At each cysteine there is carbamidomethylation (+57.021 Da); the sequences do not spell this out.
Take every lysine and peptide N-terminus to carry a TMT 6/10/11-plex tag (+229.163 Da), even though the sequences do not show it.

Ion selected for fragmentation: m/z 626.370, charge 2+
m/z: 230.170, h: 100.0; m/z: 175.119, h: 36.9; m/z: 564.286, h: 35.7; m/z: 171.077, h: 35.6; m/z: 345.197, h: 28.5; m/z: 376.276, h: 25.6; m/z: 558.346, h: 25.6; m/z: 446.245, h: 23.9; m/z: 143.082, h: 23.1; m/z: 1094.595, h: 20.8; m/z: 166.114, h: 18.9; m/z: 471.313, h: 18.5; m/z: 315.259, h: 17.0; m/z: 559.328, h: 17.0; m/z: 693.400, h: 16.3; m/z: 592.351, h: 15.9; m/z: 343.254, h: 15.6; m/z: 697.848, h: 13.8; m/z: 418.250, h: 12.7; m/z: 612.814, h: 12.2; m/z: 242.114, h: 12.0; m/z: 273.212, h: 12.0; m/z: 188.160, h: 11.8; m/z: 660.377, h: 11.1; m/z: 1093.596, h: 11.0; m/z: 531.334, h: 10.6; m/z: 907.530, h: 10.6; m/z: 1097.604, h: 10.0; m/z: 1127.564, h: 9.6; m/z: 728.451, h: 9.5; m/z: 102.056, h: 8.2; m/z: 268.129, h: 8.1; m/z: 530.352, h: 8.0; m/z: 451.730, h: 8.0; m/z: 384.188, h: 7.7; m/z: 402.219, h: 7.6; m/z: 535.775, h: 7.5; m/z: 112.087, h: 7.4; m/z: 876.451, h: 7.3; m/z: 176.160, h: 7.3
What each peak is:
Imm-E: 102.056
cleaved tag: 230.170
b1: 345.197
y1: 376.276
a2: 418.250
b2: 446.245
a3: 531.334
b3: 559.328
y3: 592.351
b4: 660.377
y4: 693.400
b6: 876.451
y6: 907.530
Top hit: DTLTSEK
How sure: fairly high
Calculated monoisotopic mass: 1250.7124 Da
Protein match: Calcyclin-binding protein (Cacybp, Q9CXW3)
Residues: 29-35
Observed mass: 1250.725 Da

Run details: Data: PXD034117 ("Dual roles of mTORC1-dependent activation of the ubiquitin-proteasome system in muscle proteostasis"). The sample under study is from Mus musculus. The sample: material: skeletal muscle. The peptides come from proteins digested with trypsin. Instrument: Q Exactive HF.